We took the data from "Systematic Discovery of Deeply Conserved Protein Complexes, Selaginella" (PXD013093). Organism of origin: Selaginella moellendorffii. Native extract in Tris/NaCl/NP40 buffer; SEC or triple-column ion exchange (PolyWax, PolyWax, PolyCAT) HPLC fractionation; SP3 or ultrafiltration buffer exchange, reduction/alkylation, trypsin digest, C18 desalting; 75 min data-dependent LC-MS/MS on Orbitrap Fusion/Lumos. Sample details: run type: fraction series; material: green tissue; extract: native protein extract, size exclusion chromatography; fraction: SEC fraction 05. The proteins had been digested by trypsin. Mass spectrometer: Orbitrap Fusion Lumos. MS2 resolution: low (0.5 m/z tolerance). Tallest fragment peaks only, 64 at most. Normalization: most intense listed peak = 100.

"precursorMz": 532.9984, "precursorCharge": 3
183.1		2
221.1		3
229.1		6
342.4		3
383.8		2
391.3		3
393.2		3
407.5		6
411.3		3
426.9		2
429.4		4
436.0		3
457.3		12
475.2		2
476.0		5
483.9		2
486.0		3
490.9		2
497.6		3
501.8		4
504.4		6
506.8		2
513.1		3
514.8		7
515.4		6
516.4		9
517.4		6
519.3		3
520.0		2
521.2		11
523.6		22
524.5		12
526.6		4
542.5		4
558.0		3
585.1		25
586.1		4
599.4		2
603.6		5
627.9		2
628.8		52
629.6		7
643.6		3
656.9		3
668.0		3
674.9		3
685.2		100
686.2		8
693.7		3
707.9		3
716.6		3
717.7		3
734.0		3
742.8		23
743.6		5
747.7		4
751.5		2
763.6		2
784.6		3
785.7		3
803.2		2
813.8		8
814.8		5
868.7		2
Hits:
* LDLSLNKPIVIFPK (very high)
PTMs: none | Elemental formula: C77H129N17O19 | Calculated monoisotopic mass: 1595.9651 Da | Precursor mass error: +5.2 ppm | Cleavages seen: 10 of 13 | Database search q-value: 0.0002 | Source protein: Peroxin/Ferlin domain-containing protein (SELMODRAFT_447723, D8T1T1) | Taxon: Selaginella moellendorffii | Order not fixed by the main ion series: N6-K7, F12-K14
Explained peaks: 685.2 = y12++; 628.8 = y11++; 585.1 = y10++; 742.8 = y13++; 457.3 = y12+++; 813.8 = y7+; 504.4 = y4+; 229.1 = b2+; 603.6 = y5+; 814.8 = y7+ iso1; 542.5 = b5+; 429.4 = b4+; 342.4 = b3+; 716.6 = y6+; 784.6 = b7+; 391.3 = y3+; 411.3 = b4-H2O+